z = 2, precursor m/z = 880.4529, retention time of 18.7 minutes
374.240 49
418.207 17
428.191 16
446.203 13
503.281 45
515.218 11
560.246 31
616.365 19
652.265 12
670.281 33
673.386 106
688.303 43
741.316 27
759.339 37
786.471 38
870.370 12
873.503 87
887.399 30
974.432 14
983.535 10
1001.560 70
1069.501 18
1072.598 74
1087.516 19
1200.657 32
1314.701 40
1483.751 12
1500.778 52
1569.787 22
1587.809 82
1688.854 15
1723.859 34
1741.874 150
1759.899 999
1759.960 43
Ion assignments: y4 (374.240), y5 +E (503.281), y6 +L (616.365), y7 +G (673.386), y8 +L (786.471), y9 +S (873.503), y10 +Q (1001.560), y11 +A (1072.598), y12 +Q (1200.657), y13 +N (1314.701), y14 +W (1500.778), y15 +S (1587.809), y16 +T (1688.854), b4 (446.203), b5 +N (560.246), b6 +Q (688.303), b7 +A (759.339), b8 +Q (887.399), b9 +S (974.432), b10 +L (1087.516), y14-NH3 (1483.751), y15-H2O (1569.787), b4-H2O (428.191), b8-NH3 (870.370), b10-H2O (1069.501), a4 (418.207), parent (1759.899)
Matches:
#1 ATSWNQAQSLGLEGLGK | 99%
Mods: none
Chemical formula: C76H122N22O26
Calculated mass: 1758.8901 Da
Precursor mass error: +0.7 ppm
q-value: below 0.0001
Species: Akkermansia muciniphila

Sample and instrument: Sample origin: Akkermansia muciniphila ATCC BAA-835. Experimental condition: strain: ATCC BAA-835; treatment: monoculture; medium: BHI base medium; material: cell pellet; time: 24 h. The protease used was trypsin. These spectra were measured on timsTOF Pro.